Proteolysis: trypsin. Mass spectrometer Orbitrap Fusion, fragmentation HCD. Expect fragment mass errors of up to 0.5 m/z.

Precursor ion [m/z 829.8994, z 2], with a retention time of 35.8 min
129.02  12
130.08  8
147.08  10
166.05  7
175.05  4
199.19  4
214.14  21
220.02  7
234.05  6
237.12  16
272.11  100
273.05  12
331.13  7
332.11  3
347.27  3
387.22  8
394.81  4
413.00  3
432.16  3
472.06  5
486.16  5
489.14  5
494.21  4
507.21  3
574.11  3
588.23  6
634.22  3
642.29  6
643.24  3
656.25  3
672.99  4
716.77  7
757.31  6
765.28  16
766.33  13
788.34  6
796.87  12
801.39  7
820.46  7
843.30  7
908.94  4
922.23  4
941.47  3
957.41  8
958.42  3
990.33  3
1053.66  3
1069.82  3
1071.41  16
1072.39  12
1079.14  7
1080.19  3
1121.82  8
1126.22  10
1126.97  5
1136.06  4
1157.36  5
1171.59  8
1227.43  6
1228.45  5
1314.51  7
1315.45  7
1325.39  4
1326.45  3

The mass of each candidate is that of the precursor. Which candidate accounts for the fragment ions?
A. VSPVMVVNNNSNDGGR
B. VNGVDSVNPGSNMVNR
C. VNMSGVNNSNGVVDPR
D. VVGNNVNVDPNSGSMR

VNMSGVNNSNGVVDPR, labeled C. How many b and y ions does each candidate match? 1 for A, 3 for B, 14 for C and 5 for D.

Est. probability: 99%
Fragment annotation:
175.05 y1
214.14 b2
272.11 y2
387.22 y3
432.16 b4
472.06 b5-NH3
486.16 y4
489.14 b5
588.23 b6
642.29 y6
643.24 y6 M+1
788.34 a8
843.30 y8
957.41 y9
958.42 y9 M+1
1071.41 y10
1072.39 y10 M+1
1227.43 y12
1228.45 y12 M+1
1314.51 y13
1315.45 y13 M+1